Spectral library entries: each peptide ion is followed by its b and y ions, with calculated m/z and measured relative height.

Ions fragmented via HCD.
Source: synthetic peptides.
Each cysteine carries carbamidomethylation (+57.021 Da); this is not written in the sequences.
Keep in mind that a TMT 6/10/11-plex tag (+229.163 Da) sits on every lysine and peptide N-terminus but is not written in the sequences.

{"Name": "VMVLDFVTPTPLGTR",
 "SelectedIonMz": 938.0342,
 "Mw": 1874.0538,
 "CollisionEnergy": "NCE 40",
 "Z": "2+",
 "mz": [175.119,276.167,329.239,333.188,446.272,460.279,543.325,559.348,672.432,741.425,787.459,842.473,934.527,941.541,1033.595,1088.610,1134.643,1203.637,1316.721,1415.789,1546.830],
 "intensity": [0.33,0.03,0.95,0.08,0.02,1.00,0.23,0.50,0.17,0.23,0.78,0.11,0.27,0.08,0.12,0.49,0.06,0.11,0.12,0.07,0.09],
 "ann": ["y1","y2","b1","y3","y4","b2","y5","b3","b4","y7","b5","y8","b6","y9","b7","y10","b8","y11","y12","y13","y14"]}

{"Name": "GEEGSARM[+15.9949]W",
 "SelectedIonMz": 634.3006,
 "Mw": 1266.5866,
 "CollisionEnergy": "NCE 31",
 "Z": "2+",
 "mz": [458.738,545.277,602.298,689.330,760.367],
 "intensity": [0.03,0.01,1.00,0.01,0.01],
 "ann": ["b7^2","b3","b4","b5","b6"]}

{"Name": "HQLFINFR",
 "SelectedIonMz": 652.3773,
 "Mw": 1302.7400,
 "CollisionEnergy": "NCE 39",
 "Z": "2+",
 "mz": [175.119,322.187,367.229,378.224,434.766,436.230,491.787,495.288,549.314,608.372,696.383,755.440,809.467,868.524,937.525,982.567],
 "intensity": [1.00,0.20,0.85,0.36,0.05,0.19,0.06,0.85,0.14,0.68,0.28,0.71,0.35,0.19,0.80,0.20],
 "ann": ["y1","y2","b1","b4^2","b5^2","y3","b6^2","b2","y4","b3","y5","b4","y6","b5","y7","b6"]}

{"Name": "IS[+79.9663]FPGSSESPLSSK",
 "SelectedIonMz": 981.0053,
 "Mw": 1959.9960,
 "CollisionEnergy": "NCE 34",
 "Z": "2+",
 "mz": [343.254,376.276,463.308,510.253,550.340,652.848,657.321,663.424,760.477,811.395,847.509,976.551,1063.583,1150.615,1207.637,1304.690,1451.758],
 "intensity": [1.00,0.88,0.43,0.16,0.52,0.14,0.09,0.06,0.80,0.03,0.47,0.13,0.16,0.14,0.14,0.94,0.25],
 "ann": ["b1","y1","y2","b2","y3","y11^2","b3","y4","y5","b5","y6","y7","y8","y9","y10","y11","y12"]}

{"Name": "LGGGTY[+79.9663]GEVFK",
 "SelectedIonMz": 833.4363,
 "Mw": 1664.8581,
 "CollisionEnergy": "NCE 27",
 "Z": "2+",
 "mz": [343.254,376.276,400.276,457.297,514.319,523.344,615.366,622.413,751.455,808.477,858.396,1044.460,1051.506,1143.528,1209.575,1266.597,1290.597,1323.618],
 "intensity": [1.00,0.83,0.36,0.39,0.19,0.61,0.08,0.39,0.09,0.22,0.10,0.27,0.11,0.27,0.23,0.20,0.30,0.48],
 "ann": ["b1","y1","b2","b3","b4","y2","b5","y3","y4","y5","b6","b8","y6","b9","y8","y9","b10","y10"]}

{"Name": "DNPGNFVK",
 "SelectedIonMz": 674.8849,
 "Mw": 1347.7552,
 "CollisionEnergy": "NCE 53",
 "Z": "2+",
 "mz": [345.197,376.276,459.240,475.344,556.293,613.314,622.413,727.357],
 "intensity": [1.00,0.26,0.33,0.08,0.07,0.08,0.03,0.09],
 "ann": ["b1","y1","b2","y2","b3","b4","y3","b5"]}

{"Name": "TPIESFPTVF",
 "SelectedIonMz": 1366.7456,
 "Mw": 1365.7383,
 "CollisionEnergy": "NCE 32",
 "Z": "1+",
 "mz": [265.155,331.218,366.202,463.255,541.355,610.324,670.397,757.429,904.498,1001.551,1036.535,1102.598,1201.667],
 "intensity": [0.05,0.89,0.01,0.19,0.30,0.05,0.80,1.00,0.60,0.03,0.01,0.10,0.05],
 "ann": ["y2","b1","y3","y4","b3","y5","b4","b5","b6","b7","y9","b8","b9"]}

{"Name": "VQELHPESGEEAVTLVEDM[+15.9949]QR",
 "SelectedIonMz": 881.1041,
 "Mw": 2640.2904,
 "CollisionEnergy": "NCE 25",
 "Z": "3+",
 "mz": [418.745,531.793,586.340,668.341,694.282,699.424,732.862,768.381,793.351,817.915,836.483,868.439,903.415,906.435,1007.483,1106.551,1177.588],
 "intensity": [0.33,0.33,0.17,0.33,0.33,0.33,0.67,1.00,0.33,0.67,0.83,0.33,0.50,0.33,0.67,0.17,0.17],
 "ann": ["b5^2","b7^2","b3","b10^2","y5","b4","b11^2","b12^2","y6","b13^2","b5","b14^2","y16^2","y7","y8","y9","y10"]}

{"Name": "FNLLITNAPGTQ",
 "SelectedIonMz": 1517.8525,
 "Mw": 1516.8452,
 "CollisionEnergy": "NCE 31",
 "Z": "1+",
 "mz": [248.124,377.239,402.198,473.235,491.282,604.366,717.450,830.534,931.581,1045.624,1116.661,1270.736,1371.783],
 "intensity": [0.02,0.09,0.23,0.05,0.21,0.50,1.00,0.75,0.33,0.51,0.58,0.02,0.03],
 "ann": ["y2","b1","y4","y5","b2","b3","b4","b5","b6","b7","b8","b10","b11"]}

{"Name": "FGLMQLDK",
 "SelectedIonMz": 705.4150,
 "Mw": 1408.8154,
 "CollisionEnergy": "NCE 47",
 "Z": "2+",
 "mz": [376.276,377.239,434.260,491.303,547.344,604.387,678.385,732.445,806.443,863.486,919.527,976.570,1033.591,1034.554],
 "intensity": [0.99,0.47,1.00,0.22,0.73,0.14,0.29,0.07,0.21,0.07,0.03,0.01,0.04,0.07],
 "ann": ["y1","b1","b2","y2","b3","y3","b4","y4","b5","y5","b6","y6","y7","b7"]}